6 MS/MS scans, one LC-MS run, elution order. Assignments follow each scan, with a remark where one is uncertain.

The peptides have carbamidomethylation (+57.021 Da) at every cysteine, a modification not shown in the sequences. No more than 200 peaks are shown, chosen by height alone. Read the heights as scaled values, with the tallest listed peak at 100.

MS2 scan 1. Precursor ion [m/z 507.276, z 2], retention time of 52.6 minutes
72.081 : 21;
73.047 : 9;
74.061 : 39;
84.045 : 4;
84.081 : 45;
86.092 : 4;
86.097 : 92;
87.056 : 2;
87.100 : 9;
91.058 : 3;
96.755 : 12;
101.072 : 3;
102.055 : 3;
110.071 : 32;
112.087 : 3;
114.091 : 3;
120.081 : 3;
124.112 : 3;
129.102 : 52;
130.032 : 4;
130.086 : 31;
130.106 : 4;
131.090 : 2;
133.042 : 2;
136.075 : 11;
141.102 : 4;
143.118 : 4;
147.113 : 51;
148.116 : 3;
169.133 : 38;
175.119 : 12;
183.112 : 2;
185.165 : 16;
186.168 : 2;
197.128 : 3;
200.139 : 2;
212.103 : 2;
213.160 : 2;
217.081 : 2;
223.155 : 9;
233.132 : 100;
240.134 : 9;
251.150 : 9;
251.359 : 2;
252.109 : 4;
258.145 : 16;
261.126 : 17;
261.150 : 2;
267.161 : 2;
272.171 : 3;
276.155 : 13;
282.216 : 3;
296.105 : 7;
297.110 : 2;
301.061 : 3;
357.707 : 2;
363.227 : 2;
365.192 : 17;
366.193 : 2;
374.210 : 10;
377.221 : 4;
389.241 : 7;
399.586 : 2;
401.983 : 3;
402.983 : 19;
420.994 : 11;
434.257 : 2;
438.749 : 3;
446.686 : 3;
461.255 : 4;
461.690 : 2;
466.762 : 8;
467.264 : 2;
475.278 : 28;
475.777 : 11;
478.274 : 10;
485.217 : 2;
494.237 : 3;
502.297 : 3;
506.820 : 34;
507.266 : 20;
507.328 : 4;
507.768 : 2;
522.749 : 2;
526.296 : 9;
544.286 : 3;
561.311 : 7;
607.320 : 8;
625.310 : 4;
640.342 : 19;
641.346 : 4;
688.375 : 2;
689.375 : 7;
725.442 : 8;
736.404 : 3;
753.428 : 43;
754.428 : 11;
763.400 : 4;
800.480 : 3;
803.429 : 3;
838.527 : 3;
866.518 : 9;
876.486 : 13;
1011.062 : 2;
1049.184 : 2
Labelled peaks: 233.132 a(2); 86.097 immonium L/I; 129.102 y(1)-H2O; 147.113 y(1); 84.081 immonium K-NH3; 753.428 y(6); 110.071 immonium H; 130.086 y(1)-NH3; 475.278 precursor-CH4SO 2+; 640.342 y(5); 261.126 b(2); 365.192 int. INH; 258.145 y(2)-H2O; 276.155 y(2); 475.777 precursor-CH4SO 2+ 13C; 754.428 y(6) 13C; 478.274 int. IINH; 374.210 b(3); 223.155 int. HI-CO; 866.518 y(7); 526.296 y(4); 251.150 int. HI; 87.100 immonium L/I 13C; 561.311 b(5)-CH4SO; 389.241 y(3); 84.045 immonium E-H2O; 377.221 y(6) 2+; 130.106 y(1)-H2O 13C; 641.346 y(5) 13C; 252.109 int. NH; 625.310 b(5); 148.116 y(1) 13C; 197.128 b(2)-CH4SO; 494.237 int. NHIE; 102.055 immonium E; 736.404 y(6)-NH3; 366.193 int. INH 13C; 87.056 immonium N; 131.090 y(1)-NH3 13C
First choice: M[Oxidation]IINHIEK [0.99]
Calculated monoisotopic mass: 1012.5376 Da
Intensity explained: 62%
Protein: T-complex protein 1 subunit theta (TRIADDRAFT_25783, B3RYD2)
Neutral mass: 1012.537 Da
Stretches of unproven order: none

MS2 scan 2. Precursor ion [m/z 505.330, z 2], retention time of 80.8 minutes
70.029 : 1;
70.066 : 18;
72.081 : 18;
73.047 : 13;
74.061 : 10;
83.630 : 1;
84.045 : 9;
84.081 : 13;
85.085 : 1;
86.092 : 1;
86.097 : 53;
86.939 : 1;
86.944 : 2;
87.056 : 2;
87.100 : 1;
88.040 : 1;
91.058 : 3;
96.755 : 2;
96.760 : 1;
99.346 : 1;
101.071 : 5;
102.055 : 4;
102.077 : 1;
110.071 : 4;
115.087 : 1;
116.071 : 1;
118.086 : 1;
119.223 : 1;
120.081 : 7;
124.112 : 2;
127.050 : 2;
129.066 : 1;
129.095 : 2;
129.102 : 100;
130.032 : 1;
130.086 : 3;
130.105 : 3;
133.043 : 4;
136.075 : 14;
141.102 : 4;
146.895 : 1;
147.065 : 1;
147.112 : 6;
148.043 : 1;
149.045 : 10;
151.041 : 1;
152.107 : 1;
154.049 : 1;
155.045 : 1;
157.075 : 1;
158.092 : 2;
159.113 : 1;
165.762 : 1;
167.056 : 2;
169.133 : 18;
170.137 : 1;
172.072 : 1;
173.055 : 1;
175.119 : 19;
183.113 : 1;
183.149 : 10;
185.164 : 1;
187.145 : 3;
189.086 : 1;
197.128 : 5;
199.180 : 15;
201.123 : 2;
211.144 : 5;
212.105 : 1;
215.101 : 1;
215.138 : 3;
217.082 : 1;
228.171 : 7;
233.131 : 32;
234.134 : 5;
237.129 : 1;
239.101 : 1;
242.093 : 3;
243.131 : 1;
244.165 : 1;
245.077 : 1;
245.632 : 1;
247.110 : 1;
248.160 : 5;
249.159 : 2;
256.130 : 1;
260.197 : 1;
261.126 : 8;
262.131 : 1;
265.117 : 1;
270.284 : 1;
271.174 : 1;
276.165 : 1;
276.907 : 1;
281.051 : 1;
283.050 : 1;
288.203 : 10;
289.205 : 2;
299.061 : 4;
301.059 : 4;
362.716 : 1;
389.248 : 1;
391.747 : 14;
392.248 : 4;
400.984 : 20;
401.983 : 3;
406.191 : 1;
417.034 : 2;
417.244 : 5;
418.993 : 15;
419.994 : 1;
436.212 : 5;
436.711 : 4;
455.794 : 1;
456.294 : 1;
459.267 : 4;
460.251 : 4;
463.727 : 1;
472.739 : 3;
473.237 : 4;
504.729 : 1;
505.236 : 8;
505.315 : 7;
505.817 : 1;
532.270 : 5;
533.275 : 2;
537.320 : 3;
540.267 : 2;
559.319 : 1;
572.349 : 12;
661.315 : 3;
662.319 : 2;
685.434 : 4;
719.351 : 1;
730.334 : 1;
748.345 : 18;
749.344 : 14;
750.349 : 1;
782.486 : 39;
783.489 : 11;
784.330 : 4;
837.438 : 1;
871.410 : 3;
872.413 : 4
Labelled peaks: 86.097 immonium L/I; 782.486 y(7); 175.119 y(1); 70.066 immonium P; 72.081 immonium V; 391.747 y(7) 2+; 84.081 immonium K-NH3; 572.349 y(5); 783.489 y(7) 13C; 228.171 b(2); 211.144 b(2)-NH3; 392.248 y(7) 2+ 13C; 685.434 y(6); 459.267 y(4); 87.056 immonium N; 158.092 y(1)-NH3; 456.294 y(8) 2+ 13C; 455.794 y(8) 2+; 85.085 immonium K-NH3 13C
First choice: VKPLLNVAR [0.99]
Calculated monoisotopic mass: 1008.6444 Da
Intensity explained: 30%
Protein: Myosin motor domain-containing protein (TRIADDRAFT_20764, B3RQ46)
Neutral mass: 1008.645 Da
Stretches of unproven order: N6-A8
Looks chimeric with: M[Oxidation]LSEDELR [z=2] - 261.126 b(2); 288.203 y(2); 417.244 y(3); 532.270 y(4); 661.315 y(5); 748.345 y(6)

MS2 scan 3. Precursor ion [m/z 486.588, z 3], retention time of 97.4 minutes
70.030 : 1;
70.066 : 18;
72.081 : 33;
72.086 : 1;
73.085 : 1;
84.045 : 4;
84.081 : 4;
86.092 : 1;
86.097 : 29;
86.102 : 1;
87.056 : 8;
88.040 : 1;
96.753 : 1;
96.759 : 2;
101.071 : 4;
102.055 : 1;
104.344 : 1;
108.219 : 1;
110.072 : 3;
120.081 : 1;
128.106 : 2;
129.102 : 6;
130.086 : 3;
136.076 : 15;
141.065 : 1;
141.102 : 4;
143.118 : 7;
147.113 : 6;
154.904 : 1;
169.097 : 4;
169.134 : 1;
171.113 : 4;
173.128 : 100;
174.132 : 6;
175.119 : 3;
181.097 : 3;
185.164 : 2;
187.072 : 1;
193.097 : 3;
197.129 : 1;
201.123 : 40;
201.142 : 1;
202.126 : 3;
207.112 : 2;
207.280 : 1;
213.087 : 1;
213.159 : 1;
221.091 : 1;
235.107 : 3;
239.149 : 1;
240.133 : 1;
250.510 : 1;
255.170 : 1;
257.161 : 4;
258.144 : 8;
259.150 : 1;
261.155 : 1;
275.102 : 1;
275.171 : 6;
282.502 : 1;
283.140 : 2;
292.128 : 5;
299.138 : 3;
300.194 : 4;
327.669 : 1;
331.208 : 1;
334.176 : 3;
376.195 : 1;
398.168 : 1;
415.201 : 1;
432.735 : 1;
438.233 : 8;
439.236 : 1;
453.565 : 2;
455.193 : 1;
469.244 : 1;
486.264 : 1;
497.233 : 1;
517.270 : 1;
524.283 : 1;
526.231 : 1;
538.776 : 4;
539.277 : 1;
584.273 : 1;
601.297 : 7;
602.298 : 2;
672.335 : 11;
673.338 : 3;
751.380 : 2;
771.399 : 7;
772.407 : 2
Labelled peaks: 72.081 immonium V; 86.097 immonium L/I; 70.066 immonium P; 87.056 immonium N; 257.161 y(2)-NH3; 538.776 y(10) 2+; 110.072 immonium H; 175.119 y(1); 751.380 y(7); 283.140 int. PAN; 453.565 y(13) 3+; 376.195 y(7) 2+; 327.669 y(6) 2+; 398.168 int. ANPD; 331.208 y(3); 539.277 y(10) 2+ 13C; 169.134 a(2); 517.270 y(5); 197.129 b(2); 432.735 y(8) 2+; 584.273 b(12)-NH3 2+; 88.040 immonium D; 73.085 immonium V 13C
First choice: VPANPDLPHADGVR [0.90]
Calculated monoisotopic mass: 1456.7423 Da
Intensity explained: 27%
Protein: SWI/SNF-related matrix-associated actin-dependent regulator of chromatin subfamily A member 5 (TRIADDRAFT_60972, B3S9N7)
Neutral mass: 1456.742 Da
Stretches of unproven order: A3-N4, P5-D6, A10-D11, G12-V13
Looks chimeric with: SLVAYYQK [z=2] - 147.113 y(1); 201.123 b(2); 275.171 y(2); 438.233 y(3); 601.297 y(4); 672.335 y(5); 771.399 y(6)

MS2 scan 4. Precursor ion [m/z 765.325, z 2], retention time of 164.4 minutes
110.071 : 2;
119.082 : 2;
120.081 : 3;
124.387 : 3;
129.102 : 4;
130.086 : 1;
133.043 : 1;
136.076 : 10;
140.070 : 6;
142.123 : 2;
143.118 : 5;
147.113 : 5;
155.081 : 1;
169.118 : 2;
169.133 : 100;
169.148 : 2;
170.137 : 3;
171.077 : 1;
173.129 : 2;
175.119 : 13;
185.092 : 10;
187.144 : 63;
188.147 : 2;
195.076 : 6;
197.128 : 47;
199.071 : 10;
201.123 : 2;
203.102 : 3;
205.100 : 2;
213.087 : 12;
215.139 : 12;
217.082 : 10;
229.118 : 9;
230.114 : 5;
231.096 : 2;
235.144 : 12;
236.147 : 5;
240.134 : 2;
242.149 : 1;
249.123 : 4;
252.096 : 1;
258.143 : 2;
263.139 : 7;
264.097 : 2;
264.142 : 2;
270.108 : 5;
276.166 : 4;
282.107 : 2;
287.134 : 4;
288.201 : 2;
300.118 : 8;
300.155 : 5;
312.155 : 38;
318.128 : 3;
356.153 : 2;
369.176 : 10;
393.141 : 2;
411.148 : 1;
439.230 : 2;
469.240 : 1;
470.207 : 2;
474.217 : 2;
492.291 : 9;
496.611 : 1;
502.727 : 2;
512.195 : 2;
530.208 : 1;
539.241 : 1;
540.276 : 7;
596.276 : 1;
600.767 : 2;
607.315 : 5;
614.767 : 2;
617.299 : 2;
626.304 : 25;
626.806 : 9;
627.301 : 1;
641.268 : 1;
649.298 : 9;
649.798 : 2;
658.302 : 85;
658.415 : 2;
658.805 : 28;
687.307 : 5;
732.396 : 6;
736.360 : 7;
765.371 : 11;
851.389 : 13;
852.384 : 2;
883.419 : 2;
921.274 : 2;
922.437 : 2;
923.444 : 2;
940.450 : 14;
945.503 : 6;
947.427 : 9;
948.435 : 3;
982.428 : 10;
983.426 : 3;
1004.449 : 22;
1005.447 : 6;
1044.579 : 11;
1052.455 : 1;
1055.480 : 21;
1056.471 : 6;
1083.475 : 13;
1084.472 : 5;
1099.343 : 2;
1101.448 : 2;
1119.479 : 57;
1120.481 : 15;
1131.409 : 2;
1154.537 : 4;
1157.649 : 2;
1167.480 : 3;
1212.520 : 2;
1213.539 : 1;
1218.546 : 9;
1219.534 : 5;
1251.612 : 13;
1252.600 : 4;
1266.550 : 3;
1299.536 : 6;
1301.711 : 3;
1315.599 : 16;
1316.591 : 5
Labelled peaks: 175.119 y(1); 851.389 y(7); 1083.475 y(9); 213.087 b(2)-H2O; 982.428 y(8); 492.291 y(4); 300.118 b(3)-H2O; 736.360 y(6); 1299.536 y(11); 607.315 y(5); 1084.472 y(9) 13C; 318.128 b(3); 203.102 a(2); 983.426 y(8) 13C; 120.081 immonium F; 231.096 b(2); 288.201 y(2); 1212.520 y(10); 641.268 y(11)-H2O 2+; 530.208 b(5)-H2O
First choice: ETSETMDEDGFLR [0.90]
Calculated monoisotopic mass: 1528.6352 Da
Intensity explained: 12%
Protein: 4-coumarate--CoA ligase (TRIADDRAFT_37979, B3S1W0)
Neutral mass: 1528.635 Da
Stretches of unproven order: E1-T2, G10-F11
Looks chimeric with: TQGSIVNVSSVNGLR [z=2] - 230.114 b(2); 287.134 b(3); 732.396 y(7); 945.503 y(9); 1044.579 y(10); 1301.711 y(13)

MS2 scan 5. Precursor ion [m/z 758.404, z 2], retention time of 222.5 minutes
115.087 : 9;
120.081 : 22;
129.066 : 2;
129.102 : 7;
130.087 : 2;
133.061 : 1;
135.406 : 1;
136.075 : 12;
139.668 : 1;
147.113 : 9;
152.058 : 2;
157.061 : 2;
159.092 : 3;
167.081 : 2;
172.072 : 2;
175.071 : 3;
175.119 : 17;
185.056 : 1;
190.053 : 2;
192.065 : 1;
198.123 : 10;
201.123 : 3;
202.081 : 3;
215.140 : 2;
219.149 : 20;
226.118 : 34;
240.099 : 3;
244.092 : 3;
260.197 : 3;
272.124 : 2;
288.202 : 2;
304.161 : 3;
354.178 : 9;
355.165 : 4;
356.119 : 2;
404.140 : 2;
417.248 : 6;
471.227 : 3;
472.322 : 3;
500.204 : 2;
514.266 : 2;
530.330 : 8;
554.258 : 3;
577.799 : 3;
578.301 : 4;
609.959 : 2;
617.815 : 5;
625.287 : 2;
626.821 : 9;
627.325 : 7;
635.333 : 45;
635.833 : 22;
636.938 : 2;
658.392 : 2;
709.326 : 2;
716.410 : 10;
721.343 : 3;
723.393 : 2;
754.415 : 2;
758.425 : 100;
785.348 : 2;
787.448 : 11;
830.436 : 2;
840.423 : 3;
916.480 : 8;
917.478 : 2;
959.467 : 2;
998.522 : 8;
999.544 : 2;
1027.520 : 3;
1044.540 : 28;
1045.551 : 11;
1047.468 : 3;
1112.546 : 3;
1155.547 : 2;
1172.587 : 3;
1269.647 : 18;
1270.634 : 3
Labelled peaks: 635.333 y(10) 2+; 226.118 int. PQ; 1044.540 y(8); 635.833 y(10) 2+ 13C; 120.081 immonium F; 219.149 a(2); 1269.647 y(10); 175.119 y(1); 787.448 y(6); 1045.551 y(8) 13C; 198.123 int. PQ-CO; 716.410 y(5); 626.821 y(10)-NH3 2+; 354.178 int. PQQ; 530.330 y(4); 916.480 y(7); 627.325 y(10)-NH3 2+ 13C; 417.248 y(3); 578.301 y(9)-NH3 2+; 554.258 int. PQQEA; 159.092 immonium W; 577.799 y(9)-H2O 2+; 304.161 y(2); 1027.520 y(8)-NH3; 917.478 y(7) 13C; 514.266 y(8)-NH3 2+
First choice: FVPQQEAWIIER [0.99]
Calculated monoisotopic mass: 1514.7882 Da
Intensity explained: 56%
Protein: Band 7 domain-containing protein (TRIADDRAFT_54715, B3RSS8)
Neutral mass: 1514.793 Da
Stretches of unproven order: F1-V2, P3-Q4

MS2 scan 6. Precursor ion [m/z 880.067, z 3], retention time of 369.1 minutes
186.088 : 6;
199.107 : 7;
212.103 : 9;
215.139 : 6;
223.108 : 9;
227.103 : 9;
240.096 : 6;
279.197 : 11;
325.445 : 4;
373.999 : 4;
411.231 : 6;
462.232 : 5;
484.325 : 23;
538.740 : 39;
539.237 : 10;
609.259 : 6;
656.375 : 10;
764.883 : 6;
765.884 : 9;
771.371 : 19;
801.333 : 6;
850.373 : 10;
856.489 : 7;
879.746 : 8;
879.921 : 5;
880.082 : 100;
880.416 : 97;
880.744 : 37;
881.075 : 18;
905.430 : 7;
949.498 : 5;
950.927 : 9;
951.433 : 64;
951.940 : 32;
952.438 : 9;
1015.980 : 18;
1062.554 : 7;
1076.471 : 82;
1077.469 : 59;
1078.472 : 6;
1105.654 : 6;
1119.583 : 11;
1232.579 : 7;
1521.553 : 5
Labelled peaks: 1076.471 y(8); 1077.469 y(8) 13C; 538.740 y(8) 2+; 850.373 y(6); 539.237 y(8) 2+ 13C; 223.108 y(3)-NH3 2+; 950.927 y(16)-NH3 2+; 1232.579 y(10); 1078.472 y(8) 13C2; 462.232 y(3)
First choice: STFGNVDILCNNAGVPEMEQWEK [0.60]; other [0.40]
Neutral mass: 2637.179 Da

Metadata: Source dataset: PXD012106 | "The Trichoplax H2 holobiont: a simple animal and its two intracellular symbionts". Organism: Trichoplax sp. H2. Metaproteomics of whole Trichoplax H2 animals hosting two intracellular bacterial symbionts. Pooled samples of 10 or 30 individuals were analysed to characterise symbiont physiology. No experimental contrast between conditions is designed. Experimental condition: material: whole animals. Enzyme: trypsin. The instrument was Q Exactive, and the fragmentation method was HCD.